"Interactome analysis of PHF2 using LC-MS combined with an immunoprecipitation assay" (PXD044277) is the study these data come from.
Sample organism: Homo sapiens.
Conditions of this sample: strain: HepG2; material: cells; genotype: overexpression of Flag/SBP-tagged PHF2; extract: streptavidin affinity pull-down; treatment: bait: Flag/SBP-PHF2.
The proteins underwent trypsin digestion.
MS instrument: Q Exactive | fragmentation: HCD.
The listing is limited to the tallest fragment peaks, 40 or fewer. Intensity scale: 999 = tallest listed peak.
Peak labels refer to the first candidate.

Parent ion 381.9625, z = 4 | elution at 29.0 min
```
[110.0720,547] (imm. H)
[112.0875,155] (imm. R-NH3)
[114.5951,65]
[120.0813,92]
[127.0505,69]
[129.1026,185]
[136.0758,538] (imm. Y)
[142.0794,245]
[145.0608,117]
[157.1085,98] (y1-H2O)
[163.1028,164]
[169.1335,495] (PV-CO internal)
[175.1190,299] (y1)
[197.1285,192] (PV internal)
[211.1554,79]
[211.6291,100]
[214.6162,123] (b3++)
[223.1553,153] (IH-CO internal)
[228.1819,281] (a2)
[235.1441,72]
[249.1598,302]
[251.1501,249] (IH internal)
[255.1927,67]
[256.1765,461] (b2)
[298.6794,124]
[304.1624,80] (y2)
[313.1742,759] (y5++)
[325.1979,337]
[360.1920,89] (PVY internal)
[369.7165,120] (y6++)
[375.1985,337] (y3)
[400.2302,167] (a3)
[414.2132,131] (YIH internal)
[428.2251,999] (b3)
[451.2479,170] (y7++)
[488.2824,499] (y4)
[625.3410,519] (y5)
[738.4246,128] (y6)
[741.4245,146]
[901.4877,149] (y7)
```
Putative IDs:
1. RVD[Carbamidomethyl]PVYIHLAER: 60%
2. [Carbamidomethyl]-RVDPVYIHLAER: 25%
Localization is not certain.
Source protein: Acetyl-CoA carboxylase 1 (ACACA, Q13085) | Position in protein: 2139-2150 | Organism: Homo sapiens | Neutral mass: 1523.821 Da